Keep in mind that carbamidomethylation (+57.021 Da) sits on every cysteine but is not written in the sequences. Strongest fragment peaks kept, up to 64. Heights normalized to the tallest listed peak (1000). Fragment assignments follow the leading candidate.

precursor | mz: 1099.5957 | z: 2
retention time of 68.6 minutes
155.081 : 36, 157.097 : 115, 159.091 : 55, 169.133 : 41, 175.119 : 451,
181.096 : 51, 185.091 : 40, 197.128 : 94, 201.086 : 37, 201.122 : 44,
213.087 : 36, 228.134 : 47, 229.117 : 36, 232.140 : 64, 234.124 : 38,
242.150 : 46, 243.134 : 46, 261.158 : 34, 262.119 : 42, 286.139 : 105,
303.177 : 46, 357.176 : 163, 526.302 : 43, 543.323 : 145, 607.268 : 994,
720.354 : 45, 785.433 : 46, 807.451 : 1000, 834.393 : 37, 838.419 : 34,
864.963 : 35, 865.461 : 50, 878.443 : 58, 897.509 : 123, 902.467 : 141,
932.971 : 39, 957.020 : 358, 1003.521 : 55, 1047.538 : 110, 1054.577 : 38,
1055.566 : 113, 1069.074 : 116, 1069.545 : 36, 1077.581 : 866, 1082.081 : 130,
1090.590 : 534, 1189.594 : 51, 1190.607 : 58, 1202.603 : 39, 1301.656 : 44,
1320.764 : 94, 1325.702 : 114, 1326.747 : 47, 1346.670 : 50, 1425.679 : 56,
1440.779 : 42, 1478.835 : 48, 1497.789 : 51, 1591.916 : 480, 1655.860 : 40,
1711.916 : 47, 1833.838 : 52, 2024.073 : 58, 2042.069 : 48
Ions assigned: b2 157.097, int. VP-CO 169.133, y1 175.119, int. VP 197.128, int. EA 201.086, int. VE-CO 201.122, int. IN 228.134, int. VE 229.117, y2 232.140, b3 286.139, b4 357.176, y5-NH3 526.302, y5 543.323, b6 607.268, b7 720.354, y17++ 864.963, y17++ 13C 865.461, y9 897.509, y19++ 957.020, prec-H2O++ 1090.590, b12 1202.603, b13 1301.656, y13 1320.764, y15 1478.835, b15 1497.789, y16 1591.916, b17 1655.860, y17-NH3 1711.916, b21 2024.073, y20 2042.069
Proposed sequence: GVEAIDLGTPINVPVGTPTLGR with a sodium ion in place of a proton (+21.982 Da); the site is not settled
Probability: 90%
From protein: ATP synthase subunit beta, chloroplastic (atpB, A0T0D2); Protein positions: 72-93

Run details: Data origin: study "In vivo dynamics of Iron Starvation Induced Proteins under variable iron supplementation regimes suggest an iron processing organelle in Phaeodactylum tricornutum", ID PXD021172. The sample under study is from Phaeodactylum tricornutum. Experimental condition: material: cells. Proteins were proteolysed with trypsin. The spectra were recorded on Q Exactive Plus.